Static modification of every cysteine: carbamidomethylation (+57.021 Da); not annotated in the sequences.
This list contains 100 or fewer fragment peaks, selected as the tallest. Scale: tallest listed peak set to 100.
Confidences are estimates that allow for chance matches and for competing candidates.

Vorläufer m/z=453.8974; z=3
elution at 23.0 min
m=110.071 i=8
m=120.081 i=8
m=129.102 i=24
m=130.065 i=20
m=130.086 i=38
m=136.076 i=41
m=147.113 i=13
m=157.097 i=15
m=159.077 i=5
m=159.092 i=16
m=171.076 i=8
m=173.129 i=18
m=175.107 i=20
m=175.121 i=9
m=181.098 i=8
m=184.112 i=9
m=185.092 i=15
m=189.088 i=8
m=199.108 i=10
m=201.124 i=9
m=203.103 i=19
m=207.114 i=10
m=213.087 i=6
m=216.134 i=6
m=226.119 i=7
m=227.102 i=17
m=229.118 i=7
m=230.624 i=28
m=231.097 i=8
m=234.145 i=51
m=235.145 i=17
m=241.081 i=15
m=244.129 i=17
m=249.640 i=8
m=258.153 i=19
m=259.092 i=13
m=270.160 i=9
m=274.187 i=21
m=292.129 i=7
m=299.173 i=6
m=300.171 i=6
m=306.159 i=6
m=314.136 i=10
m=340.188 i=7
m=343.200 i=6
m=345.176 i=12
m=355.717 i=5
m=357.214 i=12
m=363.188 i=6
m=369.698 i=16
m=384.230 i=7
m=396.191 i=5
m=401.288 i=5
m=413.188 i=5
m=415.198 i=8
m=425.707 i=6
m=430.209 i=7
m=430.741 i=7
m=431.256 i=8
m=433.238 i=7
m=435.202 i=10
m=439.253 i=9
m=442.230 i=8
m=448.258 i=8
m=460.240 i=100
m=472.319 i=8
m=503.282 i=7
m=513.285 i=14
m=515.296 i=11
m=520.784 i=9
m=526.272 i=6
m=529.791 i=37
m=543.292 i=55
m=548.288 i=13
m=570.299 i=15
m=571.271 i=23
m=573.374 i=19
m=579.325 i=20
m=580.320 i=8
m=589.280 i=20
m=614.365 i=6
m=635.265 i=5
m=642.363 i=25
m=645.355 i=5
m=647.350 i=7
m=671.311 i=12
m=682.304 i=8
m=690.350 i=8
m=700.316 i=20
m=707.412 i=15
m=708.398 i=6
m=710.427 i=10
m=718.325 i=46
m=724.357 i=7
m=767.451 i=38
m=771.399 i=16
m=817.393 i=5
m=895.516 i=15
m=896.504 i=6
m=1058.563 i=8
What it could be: {"KDIWVEEPESK": "confident, 99%"}
PTMs: none; Formula: C61H94N14O21; Calculated monoisotopic mass: 1358.6718 Da; Precursor error: -1.0 ppm; Intensity explained: 44%; Bonds covered: 9 of 10; Protein's organism: Rattus norvegicus
Annotated peaks: 147.11 [y1+], 234.15 [y2+], 363.19 [y3+], 460.24 [y4+], 230.62 [y4++], 589.28 [y5+], 718.33 [y6+], 817.39 [y7+], 244.13 [b2+], 357.21 [b3+], 543.29 [b4+], 642.36 [b5+], 771.40 [b6+], 129.10 [y1-H2O+], 130.09 [y1-NH3+], 345.18 [y3-H2O+], 442.23 [y4-H2O+], 571.27 [y5-H2O+], 700.32 [y6-H2O+], 226.12 [b2-H2O+], 227.10 [b2-NH3+], 340.19 [b3-NH3+], 526.27 [b4-NH3+], 216.13 [a2+], 515.30 [a4+], 614.37 [a5+], 314.14 [PES internal], 415.20 [DIW internal], 159.09 [imm W]

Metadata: Taxonomy: Rattus norvegicus. Conditions of this sample: material: decellularized polycaprolactone fiber reinforced biotube. Proteins were cut into peptides with trypsin. The spectra come from Orbitrap Fusion, and fragmentation was by HCD.